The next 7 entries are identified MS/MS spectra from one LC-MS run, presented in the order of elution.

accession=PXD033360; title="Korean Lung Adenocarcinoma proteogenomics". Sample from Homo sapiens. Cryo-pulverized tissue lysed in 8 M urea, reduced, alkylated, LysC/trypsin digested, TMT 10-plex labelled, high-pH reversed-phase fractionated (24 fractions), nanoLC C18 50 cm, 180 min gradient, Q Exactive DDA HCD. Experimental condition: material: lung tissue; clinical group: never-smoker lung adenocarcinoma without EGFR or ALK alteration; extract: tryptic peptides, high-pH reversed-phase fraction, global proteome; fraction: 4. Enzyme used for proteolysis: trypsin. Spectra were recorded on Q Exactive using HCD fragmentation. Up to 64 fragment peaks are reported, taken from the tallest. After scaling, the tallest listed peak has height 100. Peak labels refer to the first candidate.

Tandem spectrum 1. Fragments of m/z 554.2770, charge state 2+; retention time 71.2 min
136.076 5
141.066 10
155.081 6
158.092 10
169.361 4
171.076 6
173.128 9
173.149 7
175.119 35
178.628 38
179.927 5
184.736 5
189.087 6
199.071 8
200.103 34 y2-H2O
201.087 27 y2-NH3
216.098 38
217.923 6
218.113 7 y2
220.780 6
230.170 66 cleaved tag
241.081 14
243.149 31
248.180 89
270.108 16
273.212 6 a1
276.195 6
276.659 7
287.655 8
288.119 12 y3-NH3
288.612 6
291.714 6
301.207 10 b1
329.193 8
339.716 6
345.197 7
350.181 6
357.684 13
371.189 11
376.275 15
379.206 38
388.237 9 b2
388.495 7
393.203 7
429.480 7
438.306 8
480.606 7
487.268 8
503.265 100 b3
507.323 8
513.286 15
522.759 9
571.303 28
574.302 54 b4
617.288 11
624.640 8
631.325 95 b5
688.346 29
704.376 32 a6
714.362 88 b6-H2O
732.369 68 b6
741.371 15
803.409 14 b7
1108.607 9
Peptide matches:
1. [+229.1629]-ASDAGTASQA (confidence 99%)
Explained intensity: 48% | Backbone bonds with an ion: 8 of 9

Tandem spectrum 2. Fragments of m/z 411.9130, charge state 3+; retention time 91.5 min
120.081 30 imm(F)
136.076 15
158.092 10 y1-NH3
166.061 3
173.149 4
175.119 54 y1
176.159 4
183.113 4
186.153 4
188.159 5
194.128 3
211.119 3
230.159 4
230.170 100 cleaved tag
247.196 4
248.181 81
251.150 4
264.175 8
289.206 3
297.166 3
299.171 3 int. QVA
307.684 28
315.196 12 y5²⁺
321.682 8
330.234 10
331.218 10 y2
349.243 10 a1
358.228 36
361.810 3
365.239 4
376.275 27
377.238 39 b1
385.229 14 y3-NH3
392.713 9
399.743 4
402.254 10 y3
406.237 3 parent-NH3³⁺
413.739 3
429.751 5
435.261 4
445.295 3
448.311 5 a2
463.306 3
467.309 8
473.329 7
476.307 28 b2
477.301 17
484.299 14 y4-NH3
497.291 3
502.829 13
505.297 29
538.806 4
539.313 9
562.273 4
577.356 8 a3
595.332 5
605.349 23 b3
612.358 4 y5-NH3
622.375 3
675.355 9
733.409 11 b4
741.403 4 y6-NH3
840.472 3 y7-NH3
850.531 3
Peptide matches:
1. [+229.1629]-FVEQVARR (confidence 99%)
Explained intensity: 49% | Backbone bonds with an ion: 7 of 7

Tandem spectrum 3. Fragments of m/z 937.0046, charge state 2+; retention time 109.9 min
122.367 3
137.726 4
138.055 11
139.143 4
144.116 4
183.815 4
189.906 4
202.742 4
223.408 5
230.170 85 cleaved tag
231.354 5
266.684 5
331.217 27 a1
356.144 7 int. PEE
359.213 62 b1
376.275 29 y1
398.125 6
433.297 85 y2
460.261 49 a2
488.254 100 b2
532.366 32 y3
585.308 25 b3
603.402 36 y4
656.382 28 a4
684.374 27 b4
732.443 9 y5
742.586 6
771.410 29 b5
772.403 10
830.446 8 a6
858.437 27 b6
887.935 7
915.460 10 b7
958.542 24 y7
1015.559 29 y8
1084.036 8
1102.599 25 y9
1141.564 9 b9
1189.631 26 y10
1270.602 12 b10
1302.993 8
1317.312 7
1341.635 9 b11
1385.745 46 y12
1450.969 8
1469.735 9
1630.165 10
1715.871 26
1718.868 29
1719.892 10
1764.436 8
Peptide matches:
1. [+229.1629]-EEPVSSGPEEAVGK[+229.1629] (confidence 99%)
Explained intensity: 81% | Backbone bonds with an ion: 12 of 13

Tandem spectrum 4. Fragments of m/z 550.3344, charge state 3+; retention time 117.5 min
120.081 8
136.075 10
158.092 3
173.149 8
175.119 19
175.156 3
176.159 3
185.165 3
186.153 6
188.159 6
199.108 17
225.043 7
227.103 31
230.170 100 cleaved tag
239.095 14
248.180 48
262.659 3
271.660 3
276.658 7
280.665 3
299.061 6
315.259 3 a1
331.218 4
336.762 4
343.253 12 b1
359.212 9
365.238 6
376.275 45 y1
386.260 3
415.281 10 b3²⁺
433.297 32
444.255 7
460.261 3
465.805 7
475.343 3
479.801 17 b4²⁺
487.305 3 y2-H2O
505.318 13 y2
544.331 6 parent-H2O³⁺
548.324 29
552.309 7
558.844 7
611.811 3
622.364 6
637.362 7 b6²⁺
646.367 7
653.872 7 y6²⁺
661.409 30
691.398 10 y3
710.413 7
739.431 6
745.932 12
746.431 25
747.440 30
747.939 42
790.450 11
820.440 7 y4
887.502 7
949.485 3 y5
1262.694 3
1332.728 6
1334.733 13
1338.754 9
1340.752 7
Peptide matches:
1. [+229.1629]-LK[+229.1629]EEWEK[+229.1629] (confidence 99%)
Explained intensity: 31% | Backbone bonds with an ion: 6 of 6

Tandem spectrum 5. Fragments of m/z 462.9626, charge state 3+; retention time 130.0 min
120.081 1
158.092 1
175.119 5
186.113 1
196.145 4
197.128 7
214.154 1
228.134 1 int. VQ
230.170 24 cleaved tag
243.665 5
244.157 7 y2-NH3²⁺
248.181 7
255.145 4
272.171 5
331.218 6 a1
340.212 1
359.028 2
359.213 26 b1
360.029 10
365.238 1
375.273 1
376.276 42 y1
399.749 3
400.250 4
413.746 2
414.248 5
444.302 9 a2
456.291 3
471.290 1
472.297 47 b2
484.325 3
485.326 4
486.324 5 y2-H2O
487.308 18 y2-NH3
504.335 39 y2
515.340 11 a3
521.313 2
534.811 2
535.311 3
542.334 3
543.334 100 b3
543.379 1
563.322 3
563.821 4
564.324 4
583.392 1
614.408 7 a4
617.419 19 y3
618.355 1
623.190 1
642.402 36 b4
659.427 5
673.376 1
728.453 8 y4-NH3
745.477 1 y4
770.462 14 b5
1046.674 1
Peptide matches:
1. [+229.1629]-ELAVQIQK[+229.1629] (confidence 99%)
Explained intensity: 78% | Backbone bonds with an ion: 7 of 7

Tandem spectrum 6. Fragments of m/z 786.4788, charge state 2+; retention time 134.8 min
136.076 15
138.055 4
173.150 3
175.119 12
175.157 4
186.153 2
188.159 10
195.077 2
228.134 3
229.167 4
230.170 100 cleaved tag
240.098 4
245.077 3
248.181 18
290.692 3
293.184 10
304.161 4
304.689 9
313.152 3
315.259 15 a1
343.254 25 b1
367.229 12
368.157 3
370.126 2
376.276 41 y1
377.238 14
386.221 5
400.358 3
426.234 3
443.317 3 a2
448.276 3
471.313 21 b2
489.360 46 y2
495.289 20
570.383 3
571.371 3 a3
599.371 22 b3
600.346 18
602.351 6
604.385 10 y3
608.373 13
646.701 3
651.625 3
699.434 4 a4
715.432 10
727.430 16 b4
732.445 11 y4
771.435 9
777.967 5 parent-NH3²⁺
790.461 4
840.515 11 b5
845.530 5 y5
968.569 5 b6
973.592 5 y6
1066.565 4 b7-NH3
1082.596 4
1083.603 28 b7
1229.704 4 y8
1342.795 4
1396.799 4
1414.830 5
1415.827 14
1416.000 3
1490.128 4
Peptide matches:
1. [+229.1629]-LQQQLQDIK[+229.1629] (confidence 99%)
Explained intensity: 57% | Backbone bonds with an ion: 8 of 8

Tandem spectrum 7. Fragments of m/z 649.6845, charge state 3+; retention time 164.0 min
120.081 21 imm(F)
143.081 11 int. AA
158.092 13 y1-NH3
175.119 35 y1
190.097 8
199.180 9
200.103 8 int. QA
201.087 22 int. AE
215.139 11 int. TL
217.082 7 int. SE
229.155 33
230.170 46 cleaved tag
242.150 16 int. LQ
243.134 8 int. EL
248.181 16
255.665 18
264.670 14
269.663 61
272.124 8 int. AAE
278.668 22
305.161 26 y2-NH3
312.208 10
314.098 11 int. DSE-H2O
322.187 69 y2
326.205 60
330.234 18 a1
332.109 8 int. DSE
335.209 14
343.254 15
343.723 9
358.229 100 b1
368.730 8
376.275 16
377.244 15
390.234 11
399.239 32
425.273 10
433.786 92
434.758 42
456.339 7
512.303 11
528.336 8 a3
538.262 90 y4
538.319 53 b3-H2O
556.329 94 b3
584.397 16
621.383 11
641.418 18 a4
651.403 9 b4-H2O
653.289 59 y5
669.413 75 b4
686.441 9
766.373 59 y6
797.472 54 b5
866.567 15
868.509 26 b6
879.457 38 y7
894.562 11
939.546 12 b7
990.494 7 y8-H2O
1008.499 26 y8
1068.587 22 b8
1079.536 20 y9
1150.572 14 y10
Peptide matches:
1. [+229.1629]-QPTLQAAELIDSEFR (confidence 99%)
Explained intensity: 65% | Backbone bonds with an ion: 12 of 14